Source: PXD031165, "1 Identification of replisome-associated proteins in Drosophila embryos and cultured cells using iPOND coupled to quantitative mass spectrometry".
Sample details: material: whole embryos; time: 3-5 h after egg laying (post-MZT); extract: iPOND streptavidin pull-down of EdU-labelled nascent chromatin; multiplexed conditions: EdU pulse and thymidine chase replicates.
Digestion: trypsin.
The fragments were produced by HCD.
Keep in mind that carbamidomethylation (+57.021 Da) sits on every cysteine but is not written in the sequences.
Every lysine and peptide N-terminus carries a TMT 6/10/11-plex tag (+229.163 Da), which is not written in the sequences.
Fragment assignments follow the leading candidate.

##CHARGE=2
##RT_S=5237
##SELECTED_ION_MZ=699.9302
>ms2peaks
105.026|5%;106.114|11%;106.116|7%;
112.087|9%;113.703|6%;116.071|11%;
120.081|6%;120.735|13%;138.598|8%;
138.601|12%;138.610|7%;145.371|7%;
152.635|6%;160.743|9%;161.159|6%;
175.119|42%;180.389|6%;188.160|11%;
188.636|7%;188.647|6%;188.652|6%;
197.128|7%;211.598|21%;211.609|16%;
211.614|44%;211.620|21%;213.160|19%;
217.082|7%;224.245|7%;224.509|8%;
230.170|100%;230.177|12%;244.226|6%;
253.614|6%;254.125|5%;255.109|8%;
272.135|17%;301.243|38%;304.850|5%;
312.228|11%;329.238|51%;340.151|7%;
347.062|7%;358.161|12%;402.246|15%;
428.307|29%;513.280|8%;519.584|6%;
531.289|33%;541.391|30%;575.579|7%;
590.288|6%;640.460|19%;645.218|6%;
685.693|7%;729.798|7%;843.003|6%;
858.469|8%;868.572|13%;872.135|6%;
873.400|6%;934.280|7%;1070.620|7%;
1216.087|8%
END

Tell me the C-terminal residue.
Arginine, written R.

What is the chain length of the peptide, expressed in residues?
Peptide length = 10 residues.

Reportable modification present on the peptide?
Modifications to report: none.

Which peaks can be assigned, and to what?
cleaved tag = 230.170; b1 = 329.238; y1 = 175.119; a1 = 301.243; y4 = 531.289; b3 = 541.391; b2 = 428.307; b4 = 640.460; y2-NH3 = 272.135; y3 = 402.246; b6 = 868.572; internal IDE = 358.161; internal VLV = 312.228; imm(R-NH3) = 112.087; y4-H2O = 513.280; y7 = 858.469; internal IDE-H2O = 340.151; y9 = 1070.620

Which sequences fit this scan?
{"VVLVIDELNR": "confident, 99%"}

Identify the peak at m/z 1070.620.
Ion y9 is the peak at m/z 1070.620: the last 9 residues (VLVIDELNR), charge 1+.

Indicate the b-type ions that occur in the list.
b1, b2, b3, b4 and b6.